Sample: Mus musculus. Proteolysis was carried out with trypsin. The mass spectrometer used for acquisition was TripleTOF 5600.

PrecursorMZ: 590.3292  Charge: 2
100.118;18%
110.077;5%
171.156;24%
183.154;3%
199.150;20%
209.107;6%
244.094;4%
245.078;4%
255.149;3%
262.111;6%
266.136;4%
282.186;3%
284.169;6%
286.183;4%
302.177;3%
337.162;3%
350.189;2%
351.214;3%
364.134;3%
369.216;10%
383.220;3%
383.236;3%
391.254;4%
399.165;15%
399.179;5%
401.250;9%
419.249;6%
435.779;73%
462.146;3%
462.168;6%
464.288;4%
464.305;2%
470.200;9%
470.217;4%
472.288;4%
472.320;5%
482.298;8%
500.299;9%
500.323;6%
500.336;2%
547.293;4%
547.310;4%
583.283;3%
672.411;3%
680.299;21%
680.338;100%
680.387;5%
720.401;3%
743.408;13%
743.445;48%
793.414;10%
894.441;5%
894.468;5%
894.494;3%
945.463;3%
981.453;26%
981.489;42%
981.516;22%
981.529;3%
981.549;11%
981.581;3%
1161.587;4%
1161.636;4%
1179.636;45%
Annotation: 680.34 (y5), 500.30 (b5), 743.45 (b7 +RS), 369.22 (b4-H2O), 482.30 (b5-H2O)
Match: VSSLIRSFDR (possible)
Observed mass: 1178.644 Da